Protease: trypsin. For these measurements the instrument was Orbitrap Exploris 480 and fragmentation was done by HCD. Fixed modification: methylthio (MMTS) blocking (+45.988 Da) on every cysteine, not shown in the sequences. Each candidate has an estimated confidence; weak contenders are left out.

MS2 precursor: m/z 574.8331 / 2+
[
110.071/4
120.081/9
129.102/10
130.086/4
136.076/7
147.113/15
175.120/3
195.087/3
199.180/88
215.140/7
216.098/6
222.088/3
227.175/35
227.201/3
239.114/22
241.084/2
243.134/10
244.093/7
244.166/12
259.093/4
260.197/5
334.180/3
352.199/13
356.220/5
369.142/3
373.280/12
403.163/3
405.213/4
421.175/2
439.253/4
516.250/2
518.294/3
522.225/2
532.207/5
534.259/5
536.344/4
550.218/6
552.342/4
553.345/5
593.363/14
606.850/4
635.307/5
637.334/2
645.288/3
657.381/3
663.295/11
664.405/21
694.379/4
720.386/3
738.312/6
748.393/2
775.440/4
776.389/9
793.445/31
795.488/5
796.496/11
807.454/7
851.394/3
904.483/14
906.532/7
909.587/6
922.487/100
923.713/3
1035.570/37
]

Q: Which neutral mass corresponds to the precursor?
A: That works out to 1147.652 Da: (m/z − 1.00728) × 2.

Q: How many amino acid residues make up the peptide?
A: Length: 10 residues.

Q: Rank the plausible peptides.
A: ILEEAGYLIK (confidence 99%)

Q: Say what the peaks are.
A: 147.113 y1 | 260.197 y2 | 373.280 y3 | 536.344 y4 | 593.363 y5 | 664.405 y6 | 793.445 y7 | 922.487 y8 | 1035.570 y9 | 518.294 y9²⁺ | 227.175 b2 | 356.220 b3 | 776.389 b7 | 129.102 y1-H2O | 130.086 y1-NH3 | 775.440 y7-H2O | 904.483 y8-H2O | 199.180 a2 | 748.393 a7 | 215.140 internal-LE-CO | 241.084 internal-EE-H2O | 243.134 internal-LE | 259.093 internal-EE | 405.213 internal-AGYL | 421.175 internal-EAGY | 136.076 imm Y

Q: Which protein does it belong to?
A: Cytochrome P450 2A1 (Cyp2a1, P11711), residues 148 to 157 (shared; other genes: 1).

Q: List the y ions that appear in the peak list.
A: y1, y2, y3, y4, y5, y6, y7, y8 and y9.

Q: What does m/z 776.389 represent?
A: It is b7 at m/z 776.389: the first 7 residues (ILEEAGY), charge 1+.

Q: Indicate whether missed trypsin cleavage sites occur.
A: No missed cleavages.